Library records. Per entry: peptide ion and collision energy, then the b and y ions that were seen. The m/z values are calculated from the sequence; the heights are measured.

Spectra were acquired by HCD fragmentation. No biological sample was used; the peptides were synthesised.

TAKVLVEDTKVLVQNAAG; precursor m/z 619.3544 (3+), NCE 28
147.076 : 64 "y2"
173.092 : 29 "b2"
218.114 : 6 "y3"
301.187 : 13 "b3"
306.708 : 6 "b6^2+"
371.229 : 10 "b7^2+"
400.255 : 39 "b4"
460.215 : 7 "y5"
479.266 : 10 "b9^2+"
513.340 : 54 "b5"
543.314 : 6 "b10^2+"
592.848 : 24 "b11^2+"
612.408 : 67 "b6"
649.390 : 71 "b12^2+"
698.924 : 99 "b13^2+"
741.451 : 23 "b7"
762.953 : 100 "b14^2+"
819.975 : 97 "b15^2+"
855.493 : 24 "b16^2+"
856.477 : 30 "b8"
957.525 : 11 "b9"
1085.620 : 7 "b10"
1297.773 : 11 "b12"

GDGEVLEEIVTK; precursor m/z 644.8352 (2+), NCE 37
147.113 : 46 "y1"
173.056 : 67 "b2"
230.077 : 66 "b3"
248.160 : 99 "y2"
347.229 : 85 "y3"
359.120 : 52 "b4"
416.245 : 1 "y7^2+"
458.188 : 11 "b5"
460.313 : 42 "y4"
589.356 : 39 "y5"
718.398 : 69 "y6"
831.482 : 100 "y7"
930.551 : 41 "y8"
1059.593 : 2 "y9"
1116.615 : 4 "y10"

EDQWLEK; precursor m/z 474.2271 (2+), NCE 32
147.113 : 78 "y1"
245.077 : 7 "b2"
276.155 : 92 "y2"
373.135 : 8 "b3"
389.239 : 100 "y3"
559.215 : 3 "b4"
575.319 : 89 "y4"
672.299 : 1 "b5"
703.377 : 18 "y5"
818.404 : 20 "y6"

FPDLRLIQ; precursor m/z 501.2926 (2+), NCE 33
147.076 : 37 "y1"
245.128 : 6 "b2"
260.160 : 3 "y2"
360.155 : 5 "b3"
427.758 : 100 "y7^2+"
428.258 : 33 "b7^2+"
529.346 : 12 "y4"
642.430 : 39 "y5"
742.425 : 4 "b6"
757.457 : 83 "y6"
854.509 : 51 "y7"
855.509 : 30 "b7"

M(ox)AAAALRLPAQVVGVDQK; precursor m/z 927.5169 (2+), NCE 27
147.113 : 25 "y1"
219.080 : 14 "b2"
275.171 : 97 "y2"
390.198 : 49 "y3"
545.275 : 11 "b6"
546.288 : 68 "y5"
555.808 : 19 "b11^2+"
605.342 : 31 "b12^2+"
645.357 : 28 "y6"
683.387 : 26 "b14^2+"
701.376 : 13 "b7"
744.425 : 14 "y7"
782.962 : 15 "y15^2+"
814.460 : 22 "b8"
818.481 : 20 "y16^2+"
982.550 : 13 "b10"
1040.573 : 30 "y10"
1110.609 : 17 "b11"
1209.677 : 41 "b12"
1308.746 : 56 "b13"
1365.767 : 14 "b14"
1464.836 : 47 "b15"
1579.862 : 100 "b16"

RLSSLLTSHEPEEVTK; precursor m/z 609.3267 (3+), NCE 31
147.113 : 37 "y1"
248.160 : 39 "y2"
335.716 : 2 "b6^2+"
347.229 : 12 "y3"
386.240 : 6 "b7^2+"
444.257 : 8 "b4"
476.271 : 14 "y4"
484.738 : 30 "y8^2+"
498.285 : 32 "b9^2+"
528.254 : 14 "y9^2+"
557.341 : 42 "b5"
562.807 : 97 "b10^2+"
578.778 : 9 "y10^2+"
605.314 : 5 "y5"
611.333 : 10 "b11^2+"
670.425 : 33 "b6"
675.854 : 31 "b12^2+"
702.367 : 100 "y6"
735.378 : 3 "y13^2+"
740.376 : 78 "b13^2+"
771.472 : 21 "b7"
789.910 : 27 "b14^2+"
831.409 : 35 "y7"
858.504 : 61 "b8"
968.468 : 12 "y8"
995.563 : 11 "b9"
1055.500 : 9 "y9"
1124.606 : 28 "b10"
1156.548 : 5 "y10"

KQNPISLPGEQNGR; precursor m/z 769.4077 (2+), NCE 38
175.119 : 10 "y1"
232.140 : 3 "y2"
257.161 : 10 "b2"
346.183 : 4 "y3"
371.204 : 12 "b3"
379.183 : 3 "y7^2+"
474.242 : 10 "y4"
660.306 : 6 "y6"
757.359 : 100 "y7"
781.457 : 3 "b7"
870.443 : 23 "y8"
957.475 : 55 "y9"
1070.559 : 16 "y10"
1167.612 : 81 "y11"
1281.655 : 40 "y12"
1409.713 : 4 "y13"